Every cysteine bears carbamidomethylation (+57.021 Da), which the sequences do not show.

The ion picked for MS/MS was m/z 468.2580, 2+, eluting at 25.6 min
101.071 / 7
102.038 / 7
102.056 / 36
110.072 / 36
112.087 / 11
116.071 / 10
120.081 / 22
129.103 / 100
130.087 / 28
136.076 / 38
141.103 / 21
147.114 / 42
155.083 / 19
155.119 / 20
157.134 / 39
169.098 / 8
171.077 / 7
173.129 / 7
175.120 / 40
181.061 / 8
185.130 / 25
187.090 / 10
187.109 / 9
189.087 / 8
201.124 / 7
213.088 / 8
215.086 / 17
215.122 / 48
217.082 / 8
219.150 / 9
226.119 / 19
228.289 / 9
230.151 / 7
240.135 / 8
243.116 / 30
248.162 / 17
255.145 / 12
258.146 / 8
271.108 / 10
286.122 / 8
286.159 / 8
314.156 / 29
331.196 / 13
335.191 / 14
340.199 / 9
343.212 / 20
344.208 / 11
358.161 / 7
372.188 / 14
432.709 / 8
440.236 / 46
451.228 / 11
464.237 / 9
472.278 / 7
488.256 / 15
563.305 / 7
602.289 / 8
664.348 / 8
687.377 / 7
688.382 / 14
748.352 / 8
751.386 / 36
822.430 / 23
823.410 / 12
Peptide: LASTVESTK, high
Mods: none; Formula: C39H70N10O16; Monoisotopic mass: 934.4971 Da; Intensity explained: 35%; Bond coverage: 8 of 8; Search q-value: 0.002; Peptide ends: one end was not made by the enzyme; Residues the ladder does not order: none
What each peak is: y1 (147.114) | y2 (248.162) | y3 (335.191) | y4 (464.237) | y5 (563.305) | y6 (664.348) | y7 (751.386) | y8 (822.430) | b2 (185.130) | b5 (472.278) | y1-H2O (129.103) | y1-NH3 (130.087) | y2-H2O (230.151) | a2 (157.134) | imm E (102.056)

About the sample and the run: Organism of origin: Bombyx mori. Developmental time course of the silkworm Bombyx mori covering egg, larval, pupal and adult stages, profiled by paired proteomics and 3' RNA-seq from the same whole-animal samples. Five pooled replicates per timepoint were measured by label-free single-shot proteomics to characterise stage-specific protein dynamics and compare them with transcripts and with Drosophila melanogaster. Digestion of the proteins employed trypsin. Fragmentation by HCD; spectra measured on Orbitrap Exploris 480.